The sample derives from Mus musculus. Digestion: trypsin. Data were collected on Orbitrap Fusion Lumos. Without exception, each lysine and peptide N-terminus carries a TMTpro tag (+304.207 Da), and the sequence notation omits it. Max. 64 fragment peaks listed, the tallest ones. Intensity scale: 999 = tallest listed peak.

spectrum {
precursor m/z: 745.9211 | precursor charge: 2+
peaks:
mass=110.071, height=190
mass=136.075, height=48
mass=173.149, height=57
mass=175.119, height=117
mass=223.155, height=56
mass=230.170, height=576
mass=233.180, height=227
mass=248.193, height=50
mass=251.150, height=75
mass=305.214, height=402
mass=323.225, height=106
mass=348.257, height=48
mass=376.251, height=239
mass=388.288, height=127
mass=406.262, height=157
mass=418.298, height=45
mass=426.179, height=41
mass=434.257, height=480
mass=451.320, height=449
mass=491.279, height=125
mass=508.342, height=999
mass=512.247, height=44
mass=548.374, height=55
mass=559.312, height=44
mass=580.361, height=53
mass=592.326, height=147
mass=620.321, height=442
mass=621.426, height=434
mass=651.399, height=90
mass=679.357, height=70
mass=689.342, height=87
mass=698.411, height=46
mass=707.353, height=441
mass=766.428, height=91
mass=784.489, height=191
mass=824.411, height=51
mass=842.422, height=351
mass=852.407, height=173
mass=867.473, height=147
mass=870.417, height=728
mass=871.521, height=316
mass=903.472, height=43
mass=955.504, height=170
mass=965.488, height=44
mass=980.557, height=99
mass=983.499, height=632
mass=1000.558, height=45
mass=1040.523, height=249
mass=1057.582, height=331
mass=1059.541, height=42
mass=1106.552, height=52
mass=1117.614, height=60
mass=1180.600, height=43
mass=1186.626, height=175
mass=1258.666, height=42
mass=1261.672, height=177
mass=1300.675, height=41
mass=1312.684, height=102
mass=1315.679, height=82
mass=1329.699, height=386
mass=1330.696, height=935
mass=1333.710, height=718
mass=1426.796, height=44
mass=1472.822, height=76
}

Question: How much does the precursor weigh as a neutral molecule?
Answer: The expression (m/z − 1.00728) × 2 evaluates to 1489.828 Da.

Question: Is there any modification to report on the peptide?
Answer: None to report.

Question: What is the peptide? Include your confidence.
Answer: EGESYIGK
Match confidence: very strong, 99%

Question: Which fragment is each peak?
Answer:
| m/z | ion |
|---|---|
| 136.075 | imm Y |
| 305.214 | tag ion |
| 406.262 | a1 |
| 434.257 | b1 |
| 451.320 | y1 |
| 491.279 | b2 |
| 508.342 | y2 |
| 592.326 | a3 |
| 620.321 | b3 |
| 621.426 | y3 |
| 679.357 | a4 |
| 689.342 | b4-H2O |
| 707.353 | b4 |
| 784.489 | y4 |
| 842.422 | a5 |
| 852.407 | b5-H2O |
| 870.417 | b5 |
| 871.521 | y5 |
| 955.504 | a6 |
| 965.488 | b6-H2O |
| 983.499 | b6 |
| 1000.558 | y6 |
| 1040.523 | b7 |
| 1057.582 | y7 |

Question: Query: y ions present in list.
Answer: y1, y2, y3, y4, y5, y6 and y7.